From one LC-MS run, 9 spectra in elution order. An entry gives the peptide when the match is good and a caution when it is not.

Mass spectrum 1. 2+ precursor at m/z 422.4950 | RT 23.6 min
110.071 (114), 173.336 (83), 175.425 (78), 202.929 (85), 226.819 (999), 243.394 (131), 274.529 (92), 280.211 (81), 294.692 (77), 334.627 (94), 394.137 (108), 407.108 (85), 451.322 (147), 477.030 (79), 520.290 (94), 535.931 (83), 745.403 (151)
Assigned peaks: none
Putative peptide: not identified
Measured neutral mass: 842.975 Da

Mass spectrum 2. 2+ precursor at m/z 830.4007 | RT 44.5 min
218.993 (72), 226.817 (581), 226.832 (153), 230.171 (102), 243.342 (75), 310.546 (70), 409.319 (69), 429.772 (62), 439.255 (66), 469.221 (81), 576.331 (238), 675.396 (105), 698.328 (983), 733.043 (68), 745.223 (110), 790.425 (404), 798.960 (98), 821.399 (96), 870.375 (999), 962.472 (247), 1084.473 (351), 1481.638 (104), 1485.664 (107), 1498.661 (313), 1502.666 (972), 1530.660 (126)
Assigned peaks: none
Putative peptide: not identified
Measured neutral mass: 1658.787 Da

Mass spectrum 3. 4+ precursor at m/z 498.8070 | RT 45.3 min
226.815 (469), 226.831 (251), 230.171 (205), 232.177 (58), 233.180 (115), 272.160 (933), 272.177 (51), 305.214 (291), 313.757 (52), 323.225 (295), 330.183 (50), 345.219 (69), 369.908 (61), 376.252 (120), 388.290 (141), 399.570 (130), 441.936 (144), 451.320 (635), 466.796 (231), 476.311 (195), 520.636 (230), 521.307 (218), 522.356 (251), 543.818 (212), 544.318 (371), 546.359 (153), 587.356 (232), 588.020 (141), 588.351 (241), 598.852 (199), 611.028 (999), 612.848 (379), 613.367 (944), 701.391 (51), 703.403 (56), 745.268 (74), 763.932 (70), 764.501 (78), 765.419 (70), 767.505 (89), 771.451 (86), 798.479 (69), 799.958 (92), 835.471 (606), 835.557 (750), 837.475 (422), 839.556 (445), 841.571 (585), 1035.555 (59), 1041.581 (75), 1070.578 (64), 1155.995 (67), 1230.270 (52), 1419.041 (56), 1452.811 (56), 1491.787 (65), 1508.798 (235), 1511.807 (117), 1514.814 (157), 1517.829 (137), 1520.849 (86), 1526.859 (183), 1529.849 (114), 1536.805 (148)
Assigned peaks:
cleaved tag: 305.214
b4^3+: 369.908
b6^3+: 441.936
y1: 451.320
b3^2+: 476.311
y6^2+: 521.307
y2: 522.356
b8^2+: 771.451
y4: 798.479
y6: 1041.581
Putative peptide: [+304.2071]-VK[+304.2071]DRSEFAK[+304.2071] (leaning, 75%)
Measured neutral mass: 1991.199 Da

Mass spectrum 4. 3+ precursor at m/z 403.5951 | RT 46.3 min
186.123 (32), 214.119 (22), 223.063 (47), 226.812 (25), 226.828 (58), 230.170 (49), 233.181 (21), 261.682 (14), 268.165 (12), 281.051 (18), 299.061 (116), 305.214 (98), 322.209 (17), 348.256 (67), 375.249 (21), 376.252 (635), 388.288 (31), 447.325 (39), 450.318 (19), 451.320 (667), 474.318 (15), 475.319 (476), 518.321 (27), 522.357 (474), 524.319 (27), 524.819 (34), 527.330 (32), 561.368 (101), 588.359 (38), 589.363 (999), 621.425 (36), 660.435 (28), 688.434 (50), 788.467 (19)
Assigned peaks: none
Putative peptide: no reliable match
Measured neutral mass: 1207.763 Da

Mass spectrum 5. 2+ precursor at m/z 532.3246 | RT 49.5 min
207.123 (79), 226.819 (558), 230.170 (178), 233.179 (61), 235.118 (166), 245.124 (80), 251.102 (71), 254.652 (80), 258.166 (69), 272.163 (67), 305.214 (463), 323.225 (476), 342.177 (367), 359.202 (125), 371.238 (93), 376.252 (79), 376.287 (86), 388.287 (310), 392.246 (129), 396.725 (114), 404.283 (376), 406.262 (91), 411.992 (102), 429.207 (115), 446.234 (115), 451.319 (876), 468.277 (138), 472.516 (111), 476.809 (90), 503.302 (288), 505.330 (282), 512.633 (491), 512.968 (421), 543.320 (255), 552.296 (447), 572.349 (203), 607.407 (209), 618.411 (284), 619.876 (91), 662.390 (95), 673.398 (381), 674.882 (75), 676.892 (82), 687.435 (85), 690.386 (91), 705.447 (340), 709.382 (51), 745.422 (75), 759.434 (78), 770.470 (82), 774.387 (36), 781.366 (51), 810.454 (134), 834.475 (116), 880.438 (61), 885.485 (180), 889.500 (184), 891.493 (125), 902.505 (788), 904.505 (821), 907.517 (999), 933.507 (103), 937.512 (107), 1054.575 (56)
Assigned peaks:
y2-17: 245.124
cleaved tag: 305.214
y3-17: 342.177
y3: 359.202
b1: 392.246
y4-17: 429.207
y4: 446.234
b2: 505.330
b3: 618.411
b4-18: 687.435
b4: 705.447
Putative peptide: [+304.2071]-SLLSPSR (doubtful, 35%)
Measured neutral mass: 1062.635 Da
Apparently also in the isolation window: [+304.2071]-THFPHTGGLLGR (3+), giving b2 543.320, y6 572.349, y7 673.398, b3 690.386, y8 810.454, y10 1054.575

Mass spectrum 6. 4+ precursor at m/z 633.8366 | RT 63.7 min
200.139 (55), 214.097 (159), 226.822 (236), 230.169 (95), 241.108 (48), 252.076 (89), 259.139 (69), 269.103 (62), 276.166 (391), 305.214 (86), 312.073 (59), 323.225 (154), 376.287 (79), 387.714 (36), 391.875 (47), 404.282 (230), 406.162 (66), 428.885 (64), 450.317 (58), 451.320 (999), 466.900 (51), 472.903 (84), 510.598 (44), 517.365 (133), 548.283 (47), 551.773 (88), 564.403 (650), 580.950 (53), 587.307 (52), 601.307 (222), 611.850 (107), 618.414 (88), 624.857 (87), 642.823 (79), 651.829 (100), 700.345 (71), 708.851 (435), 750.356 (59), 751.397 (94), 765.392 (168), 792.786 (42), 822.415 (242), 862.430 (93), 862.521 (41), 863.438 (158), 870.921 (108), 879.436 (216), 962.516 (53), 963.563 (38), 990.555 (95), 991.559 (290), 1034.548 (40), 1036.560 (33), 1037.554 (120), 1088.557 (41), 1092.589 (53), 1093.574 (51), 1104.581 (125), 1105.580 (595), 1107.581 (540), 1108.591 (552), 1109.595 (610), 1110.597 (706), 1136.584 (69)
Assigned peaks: none
Putative peptide: unidentified
Measured neutral mass: 2531.317 Da

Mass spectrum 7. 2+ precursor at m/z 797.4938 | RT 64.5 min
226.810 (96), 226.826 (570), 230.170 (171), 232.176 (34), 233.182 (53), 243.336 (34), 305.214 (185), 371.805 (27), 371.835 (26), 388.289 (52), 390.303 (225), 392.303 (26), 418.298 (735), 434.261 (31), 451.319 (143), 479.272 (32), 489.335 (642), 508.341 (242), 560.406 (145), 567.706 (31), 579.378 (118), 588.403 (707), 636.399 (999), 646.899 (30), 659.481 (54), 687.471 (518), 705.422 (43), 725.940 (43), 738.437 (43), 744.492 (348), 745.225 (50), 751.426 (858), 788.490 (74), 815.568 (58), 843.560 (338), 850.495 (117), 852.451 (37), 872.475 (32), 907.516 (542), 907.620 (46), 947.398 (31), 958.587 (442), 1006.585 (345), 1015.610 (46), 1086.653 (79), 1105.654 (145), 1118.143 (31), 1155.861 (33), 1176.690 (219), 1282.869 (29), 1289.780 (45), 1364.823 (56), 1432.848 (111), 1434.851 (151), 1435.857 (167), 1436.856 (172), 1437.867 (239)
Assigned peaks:
cleaved tag: 305.214
a1: 390.303
b1: 418.298
y1: 451.319
b2: 489.335
y2: 579.378
y3: 636.399
b5: 788.490
b7: 958.587
b8: 1015.610
y8: 1105.654
y9: 1176.690
Putative peptide: [+304.2071]-IALDAGLGQK[+304.2071] (leaning, 70%)
Measured neutral mass: 1592.973 Da

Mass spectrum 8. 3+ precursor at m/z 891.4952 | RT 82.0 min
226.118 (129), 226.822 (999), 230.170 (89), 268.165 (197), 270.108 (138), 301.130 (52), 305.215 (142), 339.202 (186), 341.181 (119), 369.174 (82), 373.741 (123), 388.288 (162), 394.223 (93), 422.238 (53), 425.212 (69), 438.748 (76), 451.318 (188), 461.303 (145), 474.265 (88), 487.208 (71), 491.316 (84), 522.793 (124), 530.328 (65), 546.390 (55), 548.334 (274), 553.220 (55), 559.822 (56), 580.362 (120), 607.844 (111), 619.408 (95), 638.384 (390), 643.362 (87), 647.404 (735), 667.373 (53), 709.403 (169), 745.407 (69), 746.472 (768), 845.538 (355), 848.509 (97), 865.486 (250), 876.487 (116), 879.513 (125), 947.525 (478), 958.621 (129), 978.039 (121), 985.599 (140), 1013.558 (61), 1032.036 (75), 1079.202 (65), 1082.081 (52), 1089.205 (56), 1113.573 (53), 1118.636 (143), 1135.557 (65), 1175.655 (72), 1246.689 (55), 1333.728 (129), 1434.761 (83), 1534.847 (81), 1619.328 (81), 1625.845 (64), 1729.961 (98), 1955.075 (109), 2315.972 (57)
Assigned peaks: none
Putative peptide: unidentified
Measured neutral mass: 2671.464 Da

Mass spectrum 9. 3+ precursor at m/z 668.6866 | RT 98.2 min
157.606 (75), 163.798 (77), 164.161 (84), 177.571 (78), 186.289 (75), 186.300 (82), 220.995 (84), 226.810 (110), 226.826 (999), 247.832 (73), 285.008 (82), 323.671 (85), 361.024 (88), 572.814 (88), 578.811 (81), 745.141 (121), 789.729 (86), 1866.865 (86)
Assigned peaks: none
Putative peptide: not identified
Measured neutral mass: 2003.038 Da

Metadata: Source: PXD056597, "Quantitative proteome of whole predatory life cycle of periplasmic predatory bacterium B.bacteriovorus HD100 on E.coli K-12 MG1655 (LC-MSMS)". Organism of origin: Bdellovibrio bacteriovorus HD100. Sample conditions: strain: HD100 and K-12 MG1655; material: cell pellet; genotype: wild type; medium: Ca/HEPES buffer. For digestion, trypsin was used. Recorded on Orbitrap Fusion Lumos.